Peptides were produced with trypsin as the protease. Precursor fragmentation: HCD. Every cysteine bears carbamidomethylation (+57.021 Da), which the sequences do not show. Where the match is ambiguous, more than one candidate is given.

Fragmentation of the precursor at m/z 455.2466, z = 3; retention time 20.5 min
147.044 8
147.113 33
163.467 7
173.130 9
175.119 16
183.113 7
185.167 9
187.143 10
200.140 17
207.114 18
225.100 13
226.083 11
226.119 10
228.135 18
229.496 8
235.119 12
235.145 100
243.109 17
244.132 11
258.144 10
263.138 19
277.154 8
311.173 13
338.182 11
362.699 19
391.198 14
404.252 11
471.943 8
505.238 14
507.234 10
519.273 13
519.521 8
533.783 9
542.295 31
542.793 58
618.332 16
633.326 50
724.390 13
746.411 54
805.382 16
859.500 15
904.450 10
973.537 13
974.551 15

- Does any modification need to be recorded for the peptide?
  No modification to report.

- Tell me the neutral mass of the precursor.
  1362.718 Da, calculated as (m/z − 1.00728) × 3.

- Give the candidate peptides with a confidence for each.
  YVQNILNDKEK
Match probability: 99%
Alternatives: n/a

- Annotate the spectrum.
  147.113 [y1+]; 404.252 [y3+]; 519.273 [y4+]; 633.326 [y5+]; 746.411 [y6+]; 859.500 [y7+]; 973.537 [y8+]; 263.138 [b2+]; 391.198 [b3+]; 505.238 [b4+]; 618.332 [b5+]; 258.144 [y2-H2O+]; 542.295 [y9-H2O++]; 542.793 [y9-NH3++]; 235.145 [a2+]; 200.140 [int. VQ-CO]; 228.135 [int. VQ]; 243.109 [int. QN]; 244.132 [int. DK]

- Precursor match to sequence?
  The error is +2.7 ppm relative to the theoretical m/z of 455.2454.

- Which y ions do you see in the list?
  y1, y3, y4, y5, y6, y7 and y8.

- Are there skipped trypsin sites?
  1, after K9.